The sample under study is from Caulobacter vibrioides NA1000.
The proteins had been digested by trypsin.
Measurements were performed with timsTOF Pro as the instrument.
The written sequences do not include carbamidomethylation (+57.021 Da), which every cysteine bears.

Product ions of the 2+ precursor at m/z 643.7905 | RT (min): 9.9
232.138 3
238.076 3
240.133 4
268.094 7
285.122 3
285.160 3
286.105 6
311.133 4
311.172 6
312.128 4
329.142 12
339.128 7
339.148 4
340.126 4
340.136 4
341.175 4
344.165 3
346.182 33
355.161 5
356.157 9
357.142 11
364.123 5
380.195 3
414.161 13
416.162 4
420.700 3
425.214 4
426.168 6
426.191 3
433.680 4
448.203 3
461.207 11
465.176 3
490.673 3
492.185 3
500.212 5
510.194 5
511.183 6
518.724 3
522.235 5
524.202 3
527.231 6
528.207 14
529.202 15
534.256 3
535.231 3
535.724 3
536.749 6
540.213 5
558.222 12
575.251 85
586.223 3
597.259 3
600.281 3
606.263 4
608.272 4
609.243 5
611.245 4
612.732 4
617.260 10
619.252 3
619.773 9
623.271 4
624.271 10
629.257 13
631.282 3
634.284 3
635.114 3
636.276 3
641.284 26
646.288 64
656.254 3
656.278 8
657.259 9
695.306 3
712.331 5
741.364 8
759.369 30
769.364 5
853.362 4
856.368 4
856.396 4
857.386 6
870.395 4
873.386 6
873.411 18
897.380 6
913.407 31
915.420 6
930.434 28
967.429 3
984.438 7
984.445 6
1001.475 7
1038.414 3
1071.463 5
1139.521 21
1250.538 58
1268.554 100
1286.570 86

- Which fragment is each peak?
  y2 232.138 | b3-18 268.094 | b3 286.105 | a4 329.142 | b4-18 339.128 | y3 346.182 | b4 357.142 | y7^2 380.195 | b5 414.161 | y4 461.207 | b6-18 510.194 | b6-17 511.183 | b6 528.207 | y5-17 558.222 | y5 575.251 | b7-18 623.271 | b7-17 624.271 | y6-17 629.257 | b7 641.284 | y6 646.288 | b8-17 695.306 | b8 712.331 | y7-18 741.364 | y7 759.369 | y8-17 856.396 | y8 873.411 | y9-17 913.407 | y9 930.434 | y10-17 984.445 | y10 1001.475 | b11-17 1038.414 | y11-17 1071.463 | parent 1286.570

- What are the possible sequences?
  [Gln->pyro-Glu]-QSSAGNLANDNGR (confidence 0.99)

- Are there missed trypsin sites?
  No site was missed.